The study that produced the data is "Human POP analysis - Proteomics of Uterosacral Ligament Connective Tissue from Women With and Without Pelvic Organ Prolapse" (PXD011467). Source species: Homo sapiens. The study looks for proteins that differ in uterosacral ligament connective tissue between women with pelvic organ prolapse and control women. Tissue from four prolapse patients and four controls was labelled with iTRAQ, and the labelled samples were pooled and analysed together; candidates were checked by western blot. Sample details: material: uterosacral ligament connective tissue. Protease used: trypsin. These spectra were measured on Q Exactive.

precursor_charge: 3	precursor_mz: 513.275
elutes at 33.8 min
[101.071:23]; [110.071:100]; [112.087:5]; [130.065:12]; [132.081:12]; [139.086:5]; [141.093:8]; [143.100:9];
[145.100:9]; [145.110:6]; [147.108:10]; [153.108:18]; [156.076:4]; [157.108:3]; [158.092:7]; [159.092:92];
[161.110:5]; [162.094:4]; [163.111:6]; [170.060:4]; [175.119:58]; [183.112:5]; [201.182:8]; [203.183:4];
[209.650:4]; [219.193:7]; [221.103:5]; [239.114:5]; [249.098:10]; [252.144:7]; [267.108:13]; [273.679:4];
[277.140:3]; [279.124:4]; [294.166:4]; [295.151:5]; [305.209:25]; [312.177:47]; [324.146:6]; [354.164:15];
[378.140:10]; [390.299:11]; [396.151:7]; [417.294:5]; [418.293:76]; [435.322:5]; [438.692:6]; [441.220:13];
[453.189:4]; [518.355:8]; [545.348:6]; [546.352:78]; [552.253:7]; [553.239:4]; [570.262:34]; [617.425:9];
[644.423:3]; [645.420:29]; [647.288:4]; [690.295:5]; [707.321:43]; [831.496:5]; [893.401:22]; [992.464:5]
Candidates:
1) [+304.2054]-IQVWHEEHR (prob. 0.99)
Mods: an iTRAQ 8-plex tag on the N-terminus
Intensity explained: 78%
Cleavages seen: 8 of 8
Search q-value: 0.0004
From protein: Moesin (MSN, P26038)
Organism: Homo sapiens
Order not fixed by the main ion series: none
Peak identities: immonium Q (101.07); immonium H (110.07); immonium R-NH3 (112.09); y(1)-H2O (157.11); y(1)-NH3 (158.09); immonium W (159.09); y(1) (175.12); HE-CO internal (239.11); HE-H2O internal (249.10); HE internal (267.11); y(2)-H2O (294.17); y(2)-NH3 (295.15); y(2) (312.18); WH internal (324.15); y(5) 2+ (354.16); HEE-H2O internal (378.14); a(1) (390.30); HEE internal (396.15); b(1) (418.29); y(6)-NH3 2+ (438.69); y(3) (441.22); WHE internal (453.19); a(2) (518.36); b(2) (546.35); y(4)-H2O (552.25); y(4)-NH3 (553.24); y(4) (570.26); a(3) (617.43); b(3) (645.42); y(5)-NH3 (690.30); y(5) (707.32); b(4) (831.50); y(6) (893.40); y(7) (992.46)